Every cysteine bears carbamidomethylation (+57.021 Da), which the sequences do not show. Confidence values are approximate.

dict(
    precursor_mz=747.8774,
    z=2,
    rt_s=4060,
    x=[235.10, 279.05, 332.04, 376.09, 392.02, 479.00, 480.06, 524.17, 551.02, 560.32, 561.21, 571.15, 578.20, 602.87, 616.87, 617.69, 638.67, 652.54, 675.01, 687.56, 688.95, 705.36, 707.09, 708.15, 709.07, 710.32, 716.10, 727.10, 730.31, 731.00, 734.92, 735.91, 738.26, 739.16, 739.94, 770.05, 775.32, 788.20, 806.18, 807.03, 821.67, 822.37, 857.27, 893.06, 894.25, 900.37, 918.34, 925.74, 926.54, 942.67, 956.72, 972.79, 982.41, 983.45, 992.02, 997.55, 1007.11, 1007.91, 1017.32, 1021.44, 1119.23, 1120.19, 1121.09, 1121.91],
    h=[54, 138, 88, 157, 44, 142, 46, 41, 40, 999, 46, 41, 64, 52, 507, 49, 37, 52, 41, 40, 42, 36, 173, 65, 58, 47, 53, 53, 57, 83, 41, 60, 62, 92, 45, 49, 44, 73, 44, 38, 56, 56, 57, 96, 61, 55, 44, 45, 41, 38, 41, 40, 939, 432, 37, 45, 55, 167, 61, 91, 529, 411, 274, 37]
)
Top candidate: FDLPESVEVFGQK
Estimated confidence: 99%
Modified residues: none | Elemental formula: C69H103N15O22 | Precursor error: +0.0 ppm | Bond coverage: 8 of 12 | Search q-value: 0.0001 | Residues the ladder does not order: F1-D2, P4-E5, G11-K13
Fragment assignments:
- 560.32: y10^2
- 1119.23: y10
- 616.87: y11^2
- 1120.19: y10 13C
- 707.09: y6
- 376.09: b3
- 479.00: y4
- 893.06: y8
- 332.04: y3
- 708.15: y6 13C
- 578.20: y5
- 894.25: y8 13C
- 480.06: y4 13C
- 806.18: y7

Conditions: Cleaved with trypsin. For these spectra the fragmentation method was CID. The fragment scans are low resolution (about ±0.5 m/z).